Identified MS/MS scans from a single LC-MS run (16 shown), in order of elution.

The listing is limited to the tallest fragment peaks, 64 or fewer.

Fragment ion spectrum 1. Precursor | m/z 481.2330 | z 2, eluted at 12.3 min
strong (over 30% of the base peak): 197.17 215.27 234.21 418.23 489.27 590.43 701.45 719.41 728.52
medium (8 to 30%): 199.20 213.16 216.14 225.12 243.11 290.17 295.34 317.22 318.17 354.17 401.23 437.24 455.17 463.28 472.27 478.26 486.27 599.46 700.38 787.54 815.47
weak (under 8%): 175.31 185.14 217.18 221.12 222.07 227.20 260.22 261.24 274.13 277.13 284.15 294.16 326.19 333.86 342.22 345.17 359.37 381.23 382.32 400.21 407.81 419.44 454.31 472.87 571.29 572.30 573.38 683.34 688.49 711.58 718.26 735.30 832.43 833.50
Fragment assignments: 290.17: y2, 418.23: y3, 489.27: y4, 590.43: y5, 719.41: y6, 832.43: y7, 243.11: b2, 400.21: y3-H2O, 401.23: y3-NH3, 572.30: y5-H2O, 815.47: y7-NH3, 225.12: b2-H2O, 354.17: b3-H2O, 455.17: b4-H2O, 215.27: a2
Plausible peptides:
#1 ELETAQDR (firm)
Modifications: none
Matched intensity: 45%
Protein: Nucleoprotein TPR (Tpr, F6ZDS4)
Location: 172-179

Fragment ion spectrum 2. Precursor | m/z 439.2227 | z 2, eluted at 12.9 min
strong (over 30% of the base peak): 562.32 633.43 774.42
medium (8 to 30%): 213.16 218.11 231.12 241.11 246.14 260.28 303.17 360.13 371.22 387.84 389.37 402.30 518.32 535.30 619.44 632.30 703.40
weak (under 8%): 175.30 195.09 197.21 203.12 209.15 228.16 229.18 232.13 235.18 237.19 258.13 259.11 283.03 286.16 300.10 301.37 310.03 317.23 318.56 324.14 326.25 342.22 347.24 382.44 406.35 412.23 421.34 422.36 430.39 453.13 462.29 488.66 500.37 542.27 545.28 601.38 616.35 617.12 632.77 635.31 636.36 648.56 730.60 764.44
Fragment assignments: 347.24: y3, 462.29: y4, 303.17: b4, 218.11: a3, 246.14: b3 or y2, 632.30: b7 or y6, 703.40: y7 or b8
Plausible peptides:
#1 SSAGLDTAR (good)
Modifications: none
Matched intensity: 13%
Protein: Tryptophan--tRNA ligase, mitochondrial (Wars2, Q9CYK1)
Location: 293-301

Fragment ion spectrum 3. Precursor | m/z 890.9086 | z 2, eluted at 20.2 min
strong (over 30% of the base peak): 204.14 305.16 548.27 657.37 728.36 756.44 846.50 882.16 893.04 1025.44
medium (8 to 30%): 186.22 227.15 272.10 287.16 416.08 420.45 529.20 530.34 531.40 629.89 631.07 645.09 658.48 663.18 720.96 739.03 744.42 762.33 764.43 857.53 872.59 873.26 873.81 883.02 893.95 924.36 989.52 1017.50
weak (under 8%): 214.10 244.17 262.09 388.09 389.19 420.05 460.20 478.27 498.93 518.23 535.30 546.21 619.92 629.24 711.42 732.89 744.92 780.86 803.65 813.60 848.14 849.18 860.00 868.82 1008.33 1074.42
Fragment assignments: 204.14: y2, 305.16: y3, 548.27: y5, 663.18: y6, 764.43: y7, 924.36: y8, 1025.44: y9, 272.10: b2, 416.08: b4, 529.20: b5, 657.37: b6, 756.44: b7, 857.53: b8, 1017.50: b9, 739.03: b13++, 186.22: y2-H2O, 287.16: y3-H2O, 1008.33: y9-NH3, 244.17: a2, 989.52: a9, 882.16: p-H2O++, 658.48: b6 isotope
Plausible peptides:
#1 RDGSLQVTC[+57.0215]TDQDTGK (firm)
Modifications: carbamidomethylation on C9
Matched intensity: 56%
Protein: Heat shock 70 kDa protein 14 (Hspa14, Q99M31)
Location: 484-499

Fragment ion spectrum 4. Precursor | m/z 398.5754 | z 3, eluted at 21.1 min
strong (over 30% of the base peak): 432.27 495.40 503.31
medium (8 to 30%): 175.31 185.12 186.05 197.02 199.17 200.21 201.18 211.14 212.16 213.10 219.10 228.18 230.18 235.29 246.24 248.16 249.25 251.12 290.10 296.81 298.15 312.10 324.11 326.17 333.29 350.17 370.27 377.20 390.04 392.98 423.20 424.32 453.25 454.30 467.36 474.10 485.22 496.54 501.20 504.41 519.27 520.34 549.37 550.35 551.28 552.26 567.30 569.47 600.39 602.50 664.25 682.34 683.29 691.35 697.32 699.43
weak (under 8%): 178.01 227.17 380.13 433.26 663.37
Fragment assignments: 246.24: y2, 432.27: y4, 503.31: y5, 699.43: y7, 228.18: b2, 424.32: b4, 495.40: b5, 296.81: b6++, 211.14: b2-NH3, 433.26: y4 isotope, 496.54: b5 isotope, 504.41: y5 isotope
Plausible peptides:
#1 ARPVAPVASVAR (firm)
Modifications: none
Matched intensity: 36%
Protein: Acylpeptide hydrolase (Apeh, A0A0A6YXV0)
Location: 7-18

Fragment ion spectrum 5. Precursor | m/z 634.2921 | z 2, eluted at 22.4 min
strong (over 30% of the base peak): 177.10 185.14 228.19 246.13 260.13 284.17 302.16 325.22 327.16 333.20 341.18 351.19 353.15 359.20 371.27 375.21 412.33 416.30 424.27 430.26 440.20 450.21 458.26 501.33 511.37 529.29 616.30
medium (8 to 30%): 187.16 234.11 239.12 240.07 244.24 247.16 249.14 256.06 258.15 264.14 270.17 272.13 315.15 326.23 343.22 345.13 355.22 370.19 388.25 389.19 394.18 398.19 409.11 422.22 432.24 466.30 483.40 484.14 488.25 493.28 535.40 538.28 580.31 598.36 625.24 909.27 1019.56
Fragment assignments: 260.13: y2, 359.20: y3, 416.30: y4, 430.26: y8++, 1019.56: y9, 249.14: b2, 409.11: b3, 538.28: b4, 909.27: b8, 341.18: y3-H2O, 398.19: y4-H2O, 625.24: p-H2O++
Plausible peptides:
#1 [-17.0265]-QHC[+57.0215]EAQDGVIK (good)
Modifications: cyclisation to pyroglutamate on the N-terminus and carbamidomethylation on C3
Matched intensity: 17%
Protein: Bromodomain adjacent to zinc finger domain protein 1A (Baz1a, O88379)
Location: 230-240

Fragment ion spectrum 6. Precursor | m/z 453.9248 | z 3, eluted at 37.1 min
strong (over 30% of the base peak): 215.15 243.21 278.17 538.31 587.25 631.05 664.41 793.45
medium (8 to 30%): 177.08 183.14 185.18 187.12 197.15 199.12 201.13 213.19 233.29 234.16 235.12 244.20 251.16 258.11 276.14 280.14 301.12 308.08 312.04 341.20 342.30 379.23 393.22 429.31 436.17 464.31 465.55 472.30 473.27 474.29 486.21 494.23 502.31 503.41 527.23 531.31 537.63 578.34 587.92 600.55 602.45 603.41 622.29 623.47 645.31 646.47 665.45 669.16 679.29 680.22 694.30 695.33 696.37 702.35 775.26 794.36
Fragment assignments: 276.14: y2, 696.37: y6, 494.23: y9++, 587.25: y11++, 631.05: y12++, 187.12: b2, 527.23: b6, 664.41: b7, 258.11: y2-H2O or a3, 486.21: y4 or b10++, 665.45: b7 isotope
Plausible peptides:
#1 VSVSGPHPLPIEK (firm)
Modifications: none
Matched intensity: 30%
Protein: DENN domain-containing protein 4C (Dennd4c, A6H8H2)
Location: 334-346

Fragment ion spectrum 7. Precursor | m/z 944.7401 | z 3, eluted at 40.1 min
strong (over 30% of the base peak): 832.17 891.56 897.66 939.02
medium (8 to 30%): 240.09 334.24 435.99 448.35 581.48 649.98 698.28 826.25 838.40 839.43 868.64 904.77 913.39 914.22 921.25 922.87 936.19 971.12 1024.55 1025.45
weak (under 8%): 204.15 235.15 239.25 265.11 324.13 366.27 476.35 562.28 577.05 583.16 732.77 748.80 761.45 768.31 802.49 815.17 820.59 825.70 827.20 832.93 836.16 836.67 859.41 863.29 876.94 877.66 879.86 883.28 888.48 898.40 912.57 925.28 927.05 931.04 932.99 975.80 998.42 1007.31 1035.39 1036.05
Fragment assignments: 435.99: y3, 838.40: y6, 1024.55: y7, 581.48: y8++, 649.98: y9++, 698.28: y10++, 913.39: y14++, 971.12: y15++, 1035.39: y16++, 832.17: y20+++, 897.66: y22+++, 921.25: y23+++, 240.09: b3, 476.35: b5, 891.56: y22-H2O+++, 448.35: a5, 939.02: p-H2O+++, 839.43: y6 isotope, 1025.45: y7 isotope
Plausible peptides:
#1 AAPVHTGEEDAEETPHHWWTDTC[+57.0215]R (firm)
Modifications: carbamidomethylation on C23
Matched intensity: 57%
Protein: Processing of 1, ribonuclease P/MRP family, (S. cerevisiae) (Pop1, Q8K205)
Location: 449-472

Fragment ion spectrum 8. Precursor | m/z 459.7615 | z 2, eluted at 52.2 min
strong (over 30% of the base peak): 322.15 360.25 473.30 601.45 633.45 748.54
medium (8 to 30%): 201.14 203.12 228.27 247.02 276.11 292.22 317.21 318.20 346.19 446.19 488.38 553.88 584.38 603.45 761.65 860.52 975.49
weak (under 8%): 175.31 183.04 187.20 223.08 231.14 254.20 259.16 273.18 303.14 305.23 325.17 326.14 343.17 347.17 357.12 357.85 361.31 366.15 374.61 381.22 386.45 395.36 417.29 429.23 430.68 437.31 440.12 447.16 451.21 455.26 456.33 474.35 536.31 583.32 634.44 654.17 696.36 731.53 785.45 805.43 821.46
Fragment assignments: 303.14: y2, 360.25: y3, 473.30: y4, 601.45: y5, 748.54: y6, 318.20: b3, 446.19: b4, 343.17: y3-NH3, 455.26: y4-H2O, 456.33: y4-NH3, 583.32: y5-H2O, 584.38: y5-NH3, 429.23: b4-NH3, 361.31: y3 isotope, 474.35: y4 isotope
Plausible peptides:
#1 GLFQIGQR (firm)
Modifications: none
Matched intensity: 40%
Protein: DNA replication complex GINS protein PSF3 (Gins3, Q9CY94)
Location: 174-181

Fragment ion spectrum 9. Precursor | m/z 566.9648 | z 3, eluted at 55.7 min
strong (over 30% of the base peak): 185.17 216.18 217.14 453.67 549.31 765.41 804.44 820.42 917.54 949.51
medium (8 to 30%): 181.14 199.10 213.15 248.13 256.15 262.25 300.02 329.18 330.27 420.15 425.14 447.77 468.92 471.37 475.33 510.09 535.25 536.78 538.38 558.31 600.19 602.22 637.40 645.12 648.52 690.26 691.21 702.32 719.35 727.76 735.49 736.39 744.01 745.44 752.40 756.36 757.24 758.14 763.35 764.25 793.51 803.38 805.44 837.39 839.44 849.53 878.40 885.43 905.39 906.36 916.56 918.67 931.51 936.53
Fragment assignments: 425.14: y3, 538.38: y4, 752.40: y6, 839.44: y7, 420.15: y7++, 936.53: y8, 468.92: y8++, 637.40: y5 or y11++
Plausible peptides:
#1 RGVLSSYPSDVISYR (good)
Modifications: none
Matched intensity: 10%
Protein: Mismatch repair endonuclease PMS2 (Pms2, P54279)
Location: 452-466

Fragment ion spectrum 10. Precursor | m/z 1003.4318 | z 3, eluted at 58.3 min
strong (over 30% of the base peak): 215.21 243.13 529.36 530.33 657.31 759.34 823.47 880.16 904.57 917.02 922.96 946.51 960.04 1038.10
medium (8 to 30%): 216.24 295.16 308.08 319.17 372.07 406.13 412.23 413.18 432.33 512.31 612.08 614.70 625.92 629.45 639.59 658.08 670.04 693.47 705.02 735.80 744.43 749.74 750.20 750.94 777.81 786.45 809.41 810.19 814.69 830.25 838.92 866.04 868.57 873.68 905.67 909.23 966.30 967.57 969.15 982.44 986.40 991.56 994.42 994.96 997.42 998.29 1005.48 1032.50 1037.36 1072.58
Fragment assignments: 319.17: y3, 432.33: y4, 529.36: y5, 657.31: y6, 786.45: y7, 946.51: y8, 625.92: y11++, 904.57: y15++, 969.15: y16++, 1037.36: y17++, 868.57: y22+++, 922.96: y23+++, 243.13: b2, 406.13: b3, 670.04: b11++, 750.20: b12++, 823.47: b13++, 880.16: b14++, 960.04: b15++, 512.31: y5-NH3, 986.40: y9-NH3, 215.21: a2, 1072.58: b9 or y10-H2O, 530.33: y5 isotope
Plausible peptides:
#1 LEYGGQTWHEHC[+57.0215]FLC[+57.0215]SGC[+57.0215]EQPLGSR (firm)
Modifications: carbamidomethylation on C12, carbamidomethylation on C15 and carbamidomethylation on C18
Matched intensity: 57%
Protein: Four and a half LIM domains protein 3 (Fhl3, Q9R059)
Location: 115-139

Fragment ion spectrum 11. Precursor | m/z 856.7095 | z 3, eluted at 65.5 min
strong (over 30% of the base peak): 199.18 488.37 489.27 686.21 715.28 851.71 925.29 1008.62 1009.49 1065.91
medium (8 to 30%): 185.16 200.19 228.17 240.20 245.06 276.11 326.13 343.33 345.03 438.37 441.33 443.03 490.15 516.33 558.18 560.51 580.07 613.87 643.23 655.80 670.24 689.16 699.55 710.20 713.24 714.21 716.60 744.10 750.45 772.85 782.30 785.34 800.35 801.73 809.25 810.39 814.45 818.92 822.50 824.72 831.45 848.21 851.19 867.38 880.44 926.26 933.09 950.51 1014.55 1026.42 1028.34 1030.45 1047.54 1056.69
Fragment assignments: 276.11: y2, 710.20: y5, 809.25: y6, 1009.49: y8, 643.23: y10++, 822.50: y13++, 228.17: b2, 516.33: b4, 925.29: b7, 1026.42: b8, 1065.91: b17++, 880.44: y7 or b14++, 926.26: b7 isotope
Plausible peptides:
#1 RAQC[+57.0215]YMDTEQFEEAVRDYEK (firm)
Modifications: carbamidomethylation on C4
Matched intensity: 26%
Protein: DnaJ homolog subfamily C member 7 (Dnajc7, Q9QYI3)
Location: 334-353

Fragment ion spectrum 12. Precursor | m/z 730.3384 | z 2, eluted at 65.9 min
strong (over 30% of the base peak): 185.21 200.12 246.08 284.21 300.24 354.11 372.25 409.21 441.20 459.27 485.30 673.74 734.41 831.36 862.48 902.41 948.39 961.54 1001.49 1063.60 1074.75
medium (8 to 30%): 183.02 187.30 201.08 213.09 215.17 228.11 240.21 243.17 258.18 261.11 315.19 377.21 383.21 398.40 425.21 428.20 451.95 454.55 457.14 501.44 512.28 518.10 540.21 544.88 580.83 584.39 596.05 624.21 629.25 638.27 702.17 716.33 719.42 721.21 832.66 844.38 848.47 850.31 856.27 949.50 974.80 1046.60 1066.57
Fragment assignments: 284.21: y2, 831.36: y7, 902.41: y8, 451.95: y8++, 1001.49: y9, 501.44: y9++, 544.88: y10++, 372.25: b3, 459.27: b4, 629.25: b6, 441.20: b4-H2O, 540.21: b5-H2O
Plausible peptides:
#1 [-17.0265]-QFLSVAEDTSDHK (firm)
Modifications: cyclisation to pyroglutamate on the N-terminus
Matched intensity: 24%
Protein: HEAT repeat-containing protein 6 (Heatr6, Q6P1G0)
Location: 493-505

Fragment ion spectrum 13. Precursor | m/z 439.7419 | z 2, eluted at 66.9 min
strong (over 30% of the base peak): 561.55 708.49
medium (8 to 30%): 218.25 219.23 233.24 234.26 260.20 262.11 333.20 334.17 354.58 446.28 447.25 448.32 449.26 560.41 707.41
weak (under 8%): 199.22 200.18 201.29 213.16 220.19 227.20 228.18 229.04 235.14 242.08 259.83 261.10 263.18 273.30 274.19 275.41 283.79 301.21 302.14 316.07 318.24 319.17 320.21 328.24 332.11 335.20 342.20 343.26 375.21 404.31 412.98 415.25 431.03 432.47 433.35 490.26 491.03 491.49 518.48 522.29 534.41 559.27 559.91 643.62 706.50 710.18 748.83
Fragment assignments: 262.11: y2, 319.17: y3, 561.55: y5, 318.24: b3, 560.41: b5, 302.14: y3-NH3, 233.24: a2
Plausible peptides:
#1 IFGLEGSR (good)
Modifications: none
Matched intensity: 18%
Protein: Integrin, alpha 10 (Itga10, E9Q6R1)
Location: 354-361

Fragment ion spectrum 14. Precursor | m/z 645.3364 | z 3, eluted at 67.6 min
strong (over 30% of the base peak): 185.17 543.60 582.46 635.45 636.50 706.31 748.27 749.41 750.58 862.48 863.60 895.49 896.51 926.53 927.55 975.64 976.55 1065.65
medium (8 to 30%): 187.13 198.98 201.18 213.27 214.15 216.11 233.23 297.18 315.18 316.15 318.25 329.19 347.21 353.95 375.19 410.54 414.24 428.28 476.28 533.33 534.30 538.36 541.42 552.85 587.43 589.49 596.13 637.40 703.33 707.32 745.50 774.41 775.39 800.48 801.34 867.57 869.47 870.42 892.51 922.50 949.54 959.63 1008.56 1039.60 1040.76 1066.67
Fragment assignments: 375.19: y3, 538.36: y4, 635.45: y5, 706.31: y6, 353.95: y6++, 869.47: y7, 926.53: y8, 1039.60: y9, 748.27: b7, 895.49: b8, 1008.56: b9, 1065.65: b10, 533.33: b10++, 636.50: y5 isotope, 707.32: y6 isotope, 870.42: y7 isotope, 896.51: b8 isotope, 927.55: y8 isotope, 1066.67: b10 isotope
Plausible peptides:
#1 RYLNSGGFIGYAPYISR (firm)
Modifications: none
Matched intensity: 36%
Protein: Procollagen-lysine,2-oxoglutarate 5-dioxygenase 2 (Plod2, Q9R0B9)
Location: 162-178

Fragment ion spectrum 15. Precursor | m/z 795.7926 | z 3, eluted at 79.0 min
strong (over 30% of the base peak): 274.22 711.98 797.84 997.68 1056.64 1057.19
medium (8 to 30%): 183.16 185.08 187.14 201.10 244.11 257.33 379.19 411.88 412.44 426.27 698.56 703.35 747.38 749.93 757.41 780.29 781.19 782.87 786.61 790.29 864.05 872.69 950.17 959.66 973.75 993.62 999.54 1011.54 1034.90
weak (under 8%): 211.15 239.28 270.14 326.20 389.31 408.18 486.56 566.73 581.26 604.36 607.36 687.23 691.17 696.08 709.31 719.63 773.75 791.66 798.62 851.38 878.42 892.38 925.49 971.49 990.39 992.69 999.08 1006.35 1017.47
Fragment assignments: 274.22: y2, 389.31: y3, 872.69: y7, 698.56: y12++, 782.87: y14++, 959.66: y17++, 411.88: b7++, 757.41: b14++, 999.54: b18++, 1056.64: b19++
Plausible peptides:
#1 RVVLPTRPAPPTVEQILEDVR (good)
Modifications: none
Matched intensity: 26%
Protein: UPF0449 protein C19orf25 homolog (Q9D7E4)
Location: 8-28

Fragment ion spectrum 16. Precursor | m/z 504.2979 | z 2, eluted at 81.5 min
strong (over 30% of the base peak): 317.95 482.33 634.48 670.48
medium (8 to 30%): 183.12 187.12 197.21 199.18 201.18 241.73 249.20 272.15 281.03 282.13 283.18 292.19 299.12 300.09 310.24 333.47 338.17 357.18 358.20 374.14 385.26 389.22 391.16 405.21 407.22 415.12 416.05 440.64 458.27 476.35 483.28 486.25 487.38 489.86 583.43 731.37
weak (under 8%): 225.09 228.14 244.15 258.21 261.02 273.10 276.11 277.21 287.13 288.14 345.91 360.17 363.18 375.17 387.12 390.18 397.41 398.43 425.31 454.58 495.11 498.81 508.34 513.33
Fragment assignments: 272.15: y2, 385.26: y3, 482.33: y4, 241.73: y4++, 583.43: y5, 292.19: y5++, 670.48: y6, 225.09: b2, 338.17: b3, 425.31: b4, 407.22: b4-H2O, 508.34: b5-H2O, 197.21: a2, 310.24: a3, 483.28: y4 isotope
Plausible peptides:
#1 [-17.0265]-QILSTPLPR (firm)
Modifications: cyclisation to pyroglutamate on the N-terminus
Matched intensity: 36%
Protein: Protein timeless homolog (Timeless, Q9R1X4)
Location: 644-652

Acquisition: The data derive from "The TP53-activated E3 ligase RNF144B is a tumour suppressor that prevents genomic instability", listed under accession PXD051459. organism=Mus musculus. Recorded for this sample: material: oncogene-expressing (E1A, HRas G12V) mouse embryonic fibroblasts; genotype: Rnf144b knockdown (shRNA); medium: DMEM with 10% FBS. The protease used was trypsin. Data were collected with HCD fragmentation on Orbitrap Eclipse. Fragment m/z values are accurate only to about 0.5.